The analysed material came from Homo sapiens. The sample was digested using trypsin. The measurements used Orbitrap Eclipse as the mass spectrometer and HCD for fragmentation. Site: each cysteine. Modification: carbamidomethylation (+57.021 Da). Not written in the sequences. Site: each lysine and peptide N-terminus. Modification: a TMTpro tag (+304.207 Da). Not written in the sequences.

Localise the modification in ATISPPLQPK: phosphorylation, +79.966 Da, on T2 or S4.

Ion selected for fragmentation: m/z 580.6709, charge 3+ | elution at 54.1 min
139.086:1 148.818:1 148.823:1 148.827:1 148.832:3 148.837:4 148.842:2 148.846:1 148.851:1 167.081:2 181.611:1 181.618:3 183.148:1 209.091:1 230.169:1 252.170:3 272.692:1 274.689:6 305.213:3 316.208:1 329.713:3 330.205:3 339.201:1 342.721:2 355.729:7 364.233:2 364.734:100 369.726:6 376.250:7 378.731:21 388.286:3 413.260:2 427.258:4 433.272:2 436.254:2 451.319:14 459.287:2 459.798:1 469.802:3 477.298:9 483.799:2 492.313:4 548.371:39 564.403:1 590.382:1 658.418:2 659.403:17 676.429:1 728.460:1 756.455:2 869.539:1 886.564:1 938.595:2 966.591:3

Assigned site S4: ATIS(ph)PPLQPK. The observation of b(2) at 477.298 and b(3) at 590.382 is consistent with S4 and inconsistent with T2.

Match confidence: 0.99
Fragment assignments: 451.319 [y(1)], 548.371 [y(2)], 274.689 [y(2)^2], 676.429 [y(3)], 886.564 [y(5)], 492.313 [y(6)^2], 376.250 [b(1)], 477.298 [b(2)], 590.382 [b(3)], 658.418 [y(3)-H2O], 330.205 [y(3)-NH3^2], 869.539 [y(5)-NH3], 483.799 [y(6)-NH3^2], 459.287 [b(2)-H2O], 659.403 [b(4)-H3PO4], 756.455 [b(5)-H3PO4], 966.591 [b(7)-H3PO4], 339.201 [internal-PLQ], 436.254 [internal-PPLQ], 305.213 [cleaved tag]